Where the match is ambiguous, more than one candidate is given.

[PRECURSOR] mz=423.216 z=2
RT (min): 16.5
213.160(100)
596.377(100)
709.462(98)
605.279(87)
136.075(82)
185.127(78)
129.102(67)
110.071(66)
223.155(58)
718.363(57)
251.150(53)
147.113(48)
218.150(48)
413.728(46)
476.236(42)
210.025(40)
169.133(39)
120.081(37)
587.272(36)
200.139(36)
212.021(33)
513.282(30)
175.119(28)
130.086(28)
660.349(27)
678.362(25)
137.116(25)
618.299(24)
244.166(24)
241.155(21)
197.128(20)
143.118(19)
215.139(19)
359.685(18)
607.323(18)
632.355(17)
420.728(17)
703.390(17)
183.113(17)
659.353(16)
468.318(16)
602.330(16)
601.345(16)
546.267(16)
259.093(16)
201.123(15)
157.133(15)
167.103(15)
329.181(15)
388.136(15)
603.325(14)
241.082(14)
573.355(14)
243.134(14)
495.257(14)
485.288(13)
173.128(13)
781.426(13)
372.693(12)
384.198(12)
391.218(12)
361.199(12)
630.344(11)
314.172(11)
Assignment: [+26.0157]-TLEEEAK
Posterior probability: 85%
Also possible: something else, probability 15%
PTMs: an acetaldehyde adduct on the N-terminus; Theoretical neutral mass: 844.4178 Da; Share of listed intensity explained: 32%; Cleavages seen: 5 of 6; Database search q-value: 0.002; Source protein: Myosin-9 (MYH9, P35579); Protein positions: 1175-1181; Organism: Homo sapiens; Stretches of unproven order: none
Annotated peaks:
129.102,y1-18
130.086,y1-17
147.113,y1
200.139,y2-18
201.123,y2-17
213.160,a2
218.150,y2
241.155,b2
329.181,y3-18
359.685,y6^2
388.136,internal EEE
476.236,y4
587.272,y5-18
605.279,y5
718.363,y6

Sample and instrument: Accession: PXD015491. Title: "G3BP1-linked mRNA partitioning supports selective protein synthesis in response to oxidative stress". Taxonomy: Homo sapiens. Sample conditions: strain: PC-3; material: cells; extract: streptavidin pull-down of APEX-biotinylated proteins; silac mix: light empty-vector APEX control and heavy APEX-G3BP1. Digestion enzyme: trypsin. Spectra were recorded on Orbitrap Fusion Lumos using HCD fragmentation.